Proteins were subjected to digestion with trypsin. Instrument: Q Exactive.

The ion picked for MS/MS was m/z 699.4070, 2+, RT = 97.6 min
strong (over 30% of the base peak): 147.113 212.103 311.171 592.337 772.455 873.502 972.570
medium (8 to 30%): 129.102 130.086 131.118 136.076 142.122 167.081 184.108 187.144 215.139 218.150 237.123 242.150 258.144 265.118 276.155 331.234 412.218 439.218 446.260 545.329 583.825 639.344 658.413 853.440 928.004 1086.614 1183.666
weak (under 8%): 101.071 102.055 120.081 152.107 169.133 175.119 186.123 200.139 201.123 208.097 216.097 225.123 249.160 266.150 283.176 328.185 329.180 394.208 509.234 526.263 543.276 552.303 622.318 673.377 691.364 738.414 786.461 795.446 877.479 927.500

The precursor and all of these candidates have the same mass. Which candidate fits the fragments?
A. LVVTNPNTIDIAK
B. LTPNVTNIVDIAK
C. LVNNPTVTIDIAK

Selected: B, LTPNVTNIVDIAK. The b and y ions that match come to 5 for A, 13 for B and 6 for C.

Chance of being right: 0.99
Fragment matches:
y1-H2O: 129.102
y1-NH3: 130.086
y1: 147.113
internal PN-CO: 184.108
a2: 187.144
y2-H2O: 200.139
y2-NH3: 201.123
internal PN: 212.103
b2: 215.139
internal TN: 216.097
y2: 218.150
internal PNV: 311.171
internal IVD: 328.185
internal TNI: 329.180
y3: 331.234
internal TPNV: 412.218
y4: 446.260
internal PNVTN: 526.263
y5: 545.329
y11-NH3++: 583.825
y11++: 592.337
internal PNVTNI: 639.344
y6: 658.413
y7: 772.455
y8: 873.502
y9: 972.570
y10: 1086.614
y11: 1183.666